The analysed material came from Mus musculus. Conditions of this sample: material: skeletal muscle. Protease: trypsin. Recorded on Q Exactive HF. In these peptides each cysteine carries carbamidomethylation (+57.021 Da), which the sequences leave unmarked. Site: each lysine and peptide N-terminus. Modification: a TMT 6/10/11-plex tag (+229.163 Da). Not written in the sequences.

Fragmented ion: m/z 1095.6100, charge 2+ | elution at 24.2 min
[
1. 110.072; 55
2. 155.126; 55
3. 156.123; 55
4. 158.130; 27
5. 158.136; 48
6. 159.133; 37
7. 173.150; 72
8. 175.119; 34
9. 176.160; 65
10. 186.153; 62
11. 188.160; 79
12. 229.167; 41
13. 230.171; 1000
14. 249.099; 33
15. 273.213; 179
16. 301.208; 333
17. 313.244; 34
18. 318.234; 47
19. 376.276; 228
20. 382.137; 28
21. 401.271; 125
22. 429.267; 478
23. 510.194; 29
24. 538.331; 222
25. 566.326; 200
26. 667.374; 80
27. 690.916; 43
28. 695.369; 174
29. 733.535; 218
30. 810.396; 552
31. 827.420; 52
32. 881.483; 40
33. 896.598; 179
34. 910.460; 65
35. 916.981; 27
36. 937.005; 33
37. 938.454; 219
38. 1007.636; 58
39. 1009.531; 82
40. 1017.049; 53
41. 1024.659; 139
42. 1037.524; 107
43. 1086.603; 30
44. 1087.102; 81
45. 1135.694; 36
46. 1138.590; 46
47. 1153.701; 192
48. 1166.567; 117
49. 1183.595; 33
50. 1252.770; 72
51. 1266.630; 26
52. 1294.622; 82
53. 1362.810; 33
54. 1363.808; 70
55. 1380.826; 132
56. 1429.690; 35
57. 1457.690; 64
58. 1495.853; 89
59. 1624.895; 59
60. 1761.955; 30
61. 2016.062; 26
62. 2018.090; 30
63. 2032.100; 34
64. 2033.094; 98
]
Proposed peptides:
1. AQHEDQVEQYKK 99%
Modifications: only the fixed ones
Formula: C88[13C]12H159N22[15N]3O29
Share of listed intensity explained: 85%
Bonds covered: 11 of 11
Protein's organism: Mus musculus
Precursor neutral mass: 2189.205 Da
Stretches of unproven order: none
Peaks accounted for:
y1 +K	376.276
y2 +K	733.535
y3 +Y	896.598
y4 +Q	1024.659
y5 +E	1153.701
y6 +V	1252.770
y7 +Q	1380.826
y7++	690.916
y8 +D	1495.853
y9 +E	1624.895
y10 +H	1761.955
y10++	881.483
b1 +A	301.208
b2 +Q	429.267
b3 +H	566.326
b4 +E	695.369
b5 +D	810.396
b6 +Q	938.454
b7 +V	1037.524
b8 +E	1166.567
b9 +Q	1294.622
b10 +Y	1457.690
y4-NH3	1007.636
y5-H2O	1135.694
y7-H2O	1362.810
y7-NH3	1363.808
y11-NH3++	937.005
a1	273.213
a2	401.271
a3	538.331
a4	667.374
a6	910.460
a7	1009.531
a9	1266.630
a10	1429.690
p-H2O++	1086.603
p-NH3++	1087.102
int HED	382.137
int QHED	510.194
immonium H	110.072
intact tag	230.171